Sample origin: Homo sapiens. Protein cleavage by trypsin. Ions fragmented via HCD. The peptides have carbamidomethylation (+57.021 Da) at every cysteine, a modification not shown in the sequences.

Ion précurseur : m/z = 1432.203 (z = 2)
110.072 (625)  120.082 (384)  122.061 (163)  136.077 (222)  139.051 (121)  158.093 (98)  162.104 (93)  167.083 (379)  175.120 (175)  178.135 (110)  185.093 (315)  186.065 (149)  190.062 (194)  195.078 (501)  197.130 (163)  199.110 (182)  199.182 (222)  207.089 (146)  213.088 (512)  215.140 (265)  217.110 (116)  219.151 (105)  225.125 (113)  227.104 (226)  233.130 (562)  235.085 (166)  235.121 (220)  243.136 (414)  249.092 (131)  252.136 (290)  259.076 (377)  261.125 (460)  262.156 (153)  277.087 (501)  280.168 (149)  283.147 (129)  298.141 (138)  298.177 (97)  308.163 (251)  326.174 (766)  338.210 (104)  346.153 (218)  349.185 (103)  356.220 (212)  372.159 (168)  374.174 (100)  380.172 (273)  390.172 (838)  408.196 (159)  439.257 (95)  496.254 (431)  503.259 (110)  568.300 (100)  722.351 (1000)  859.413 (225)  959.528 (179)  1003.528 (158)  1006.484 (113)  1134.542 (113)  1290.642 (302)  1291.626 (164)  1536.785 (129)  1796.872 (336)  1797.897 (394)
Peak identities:
722.351  y6
390.172  b3
326.174  b3-CH4SO
110.072  immonium H
213.088  b2-CH4SO
277.087  b2
496.254  y4
120.082  immonium F
259.076  b2-H2O
1796.872  y15
1290.642  y11
859.413  y7
136.077  immonium Y
356.220  internal-EII
175.120  y1
372.159  b3-H2O
408.196  internal-PYF
1003.528  b9-CH4SO
262.156  y2
249.092  a2
1536.785  y13
1006.484  y8
1134.542  y9
503.259  b4
338.210  internal-EII-H2O
349.185  y3
568.300  b5-CH4SO
374.174  internal-PEF
158.093  y1-NH3
439.257  b4-CH4SO
Suggested sequence: M(+15.99)EIIELANHPYFVGVQFHPEFSSR
Reliability: confident
Modifications: oxidation on M1; Calculated mass: 2862.3799 Da; Backbone bonds with an ion: 14 of 23; Source protein: CTP synthase 2 (CTPS2, Q9NRF8); Residues: 509-532; Taxon: Homo sapiens